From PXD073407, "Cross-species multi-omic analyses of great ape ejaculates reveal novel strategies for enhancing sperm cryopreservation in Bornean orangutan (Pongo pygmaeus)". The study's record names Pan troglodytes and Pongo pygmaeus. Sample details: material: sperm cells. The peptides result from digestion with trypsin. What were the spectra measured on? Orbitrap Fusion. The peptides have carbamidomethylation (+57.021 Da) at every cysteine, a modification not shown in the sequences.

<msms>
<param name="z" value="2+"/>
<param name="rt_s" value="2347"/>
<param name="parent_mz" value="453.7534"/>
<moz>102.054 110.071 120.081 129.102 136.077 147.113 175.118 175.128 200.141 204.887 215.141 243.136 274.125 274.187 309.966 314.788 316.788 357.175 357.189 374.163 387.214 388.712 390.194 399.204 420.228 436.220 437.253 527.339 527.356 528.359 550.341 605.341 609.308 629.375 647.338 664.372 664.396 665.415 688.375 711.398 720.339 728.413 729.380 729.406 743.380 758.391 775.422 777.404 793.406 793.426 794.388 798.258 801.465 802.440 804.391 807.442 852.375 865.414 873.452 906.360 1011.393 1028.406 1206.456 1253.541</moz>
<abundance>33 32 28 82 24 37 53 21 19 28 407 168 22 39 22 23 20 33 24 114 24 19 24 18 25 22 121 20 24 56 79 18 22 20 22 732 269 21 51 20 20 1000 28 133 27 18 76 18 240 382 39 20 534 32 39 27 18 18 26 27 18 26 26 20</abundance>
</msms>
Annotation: 175.12 -> y1 +R | 274.19 -> y2 +V | 437.25 -> y3 +Y | 550.34 -> y4 +I | 664.37 -> y5 +N | 793.43 -> y6 +E | 243.14 -> b2 +IE | 357.18 -> b3 +N | 420.23 -> y3-NH3 | 647.34 -> y5-NH3 | 775.42 -> y6-H2O | 215.14 -> a2 | 102.05 -> imm E | 136.08 -> imm Y
Best hit: IENIYVR [secure]
Modifications: none
Formula: C41H67N11O12
Calculated monoisotopic mass: 905.4971 Da
Error: -5.3 ppm
Backbone bonds with an ion: 6 of 6
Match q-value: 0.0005
Observed mass: 905.492 Da
Order taken from the database: none